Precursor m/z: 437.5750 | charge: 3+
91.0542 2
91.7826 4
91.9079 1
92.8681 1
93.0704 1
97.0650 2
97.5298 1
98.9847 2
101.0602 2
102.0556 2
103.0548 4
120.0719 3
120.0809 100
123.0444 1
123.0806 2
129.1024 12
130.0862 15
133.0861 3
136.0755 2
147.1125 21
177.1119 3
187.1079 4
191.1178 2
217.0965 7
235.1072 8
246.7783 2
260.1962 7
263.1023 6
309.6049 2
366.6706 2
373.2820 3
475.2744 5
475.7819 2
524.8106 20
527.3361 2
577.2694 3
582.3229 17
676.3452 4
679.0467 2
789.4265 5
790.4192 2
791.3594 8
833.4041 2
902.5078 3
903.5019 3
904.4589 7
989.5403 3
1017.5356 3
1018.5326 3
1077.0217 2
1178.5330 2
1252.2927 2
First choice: FDVGRAYELLK, almost certain, 99%
Modifications: none
Molecular formula: C61H95N15O17
Theoretical neutral mass: 1309.7030 Da
Mass error: +0.1 ppm
Share of listed intensity explained: 67%
From protein: Retinaldehyde-binding protein 1 (Rlbp1, Q9Z275)
Order not fixed by the main ion series: G4-E8
Marked peaks: 147.1125 [y1], 260.1962 [y2], 373.2820 [y3], 475.2744 [y8^2+], 524.8106 [y9^2+], 582.3229 [y10^2+], 263.1023 [b2], 129.1024 [y1-18], 130.0862 [y1-17], 235.1072 [a2], 102.0556 [imm. E], 120.0809 [imm. F], 136.0755 [imm. Y]

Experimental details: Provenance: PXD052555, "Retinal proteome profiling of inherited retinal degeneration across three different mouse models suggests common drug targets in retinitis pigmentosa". Biological source: Mus musculus. Digestion of the proteins employed trypsin. Tandem mass spectra were obtained on Q Exactive by means of HCD fragmentation.